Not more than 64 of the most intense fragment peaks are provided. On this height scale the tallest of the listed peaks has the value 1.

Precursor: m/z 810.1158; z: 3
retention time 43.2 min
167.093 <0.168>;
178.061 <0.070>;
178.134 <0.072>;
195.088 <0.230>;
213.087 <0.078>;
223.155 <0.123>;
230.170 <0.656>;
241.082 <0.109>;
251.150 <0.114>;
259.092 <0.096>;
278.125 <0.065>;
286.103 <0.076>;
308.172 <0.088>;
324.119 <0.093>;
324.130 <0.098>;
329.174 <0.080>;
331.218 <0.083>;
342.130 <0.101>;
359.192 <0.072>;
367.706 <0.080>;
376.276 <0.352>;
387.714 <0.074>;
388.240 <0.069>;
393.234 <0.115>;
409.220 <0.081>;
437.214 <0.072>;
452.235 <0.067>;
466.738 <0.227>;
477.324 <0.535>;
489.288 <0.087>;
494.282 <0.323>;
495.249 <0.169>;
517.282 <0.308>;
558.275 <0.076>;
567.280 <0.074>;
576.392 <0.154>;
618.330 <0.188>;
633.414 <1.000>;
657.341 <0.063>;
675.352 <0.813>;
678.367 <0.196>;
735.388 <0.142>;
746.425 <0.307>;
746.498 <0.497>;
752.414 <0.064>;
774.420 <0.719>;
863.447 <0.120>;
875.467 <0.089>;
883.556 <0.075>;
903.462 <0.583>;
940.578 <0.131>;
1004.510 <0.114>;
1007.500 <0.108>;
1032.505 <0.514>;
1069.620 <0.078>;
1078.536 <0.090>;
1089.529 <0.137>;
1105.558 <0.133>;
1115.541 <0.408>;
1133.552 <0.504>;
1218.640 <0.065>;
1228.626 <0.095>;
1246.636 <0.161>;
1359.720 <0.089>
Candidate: [+229.1629]-TGETGVEETILEGHLGVTK[+229.1629] - confident
PTMs: a TMT 6/10/11-plex tag on the N-terminus and a TMT 6/10/11-plex tag on K19 | Error: -0.3 ppm | Cleavages seen: 18 of 18 | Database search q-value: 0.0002 | Protein: ubiquitinyl hydrolase 1 (Usp9x, A0A0G2K2C7) | Organism: Rattus norvegicus | Order not fixed by the main ion series: none
Peak labels: 167.09 = int. GH-CO, 195.09 = int. GH, 223.16 = int. HL-CO, 230.17 = whole tag, 241.08 = int. EE-H2O, 251.15 = int. HL, 259.09 = int. EE, 308.17 = int. GHL, 324.13 = int. EGH, 331.22 = b1, 376.28 = y1, 388.24 = b2, 437.21 = int. LEGH, 477.32 = y2, 489.29 = a3, 517.28 = b3, 576.39 = y3, 618.33 = b4, 633.41 = y4, 657.34 = b5-H2O, 675.35 = b5, 746.43 = a6, 746.50 = y5, 774.42 = b6, 875.47 = a7, 883.56 = y6, 903.46 = b7, 940.58 = y7, 1004.51 = a8, 1032.51 = b8, 1069.62 = y8, 1105.56 = a9, 1115.54 = b9-H2O, 1133.55 = b9, 1218.64 = a10, 1228.63 = b10-H2O, 1246.64 = b10, 1359.72 = b11

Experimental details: Organism of origin: Rattus norvegicus. Sample details: material: whole brain. Proteolysis: trypsin. Acquisition: HCD on Orbitrap Fusion.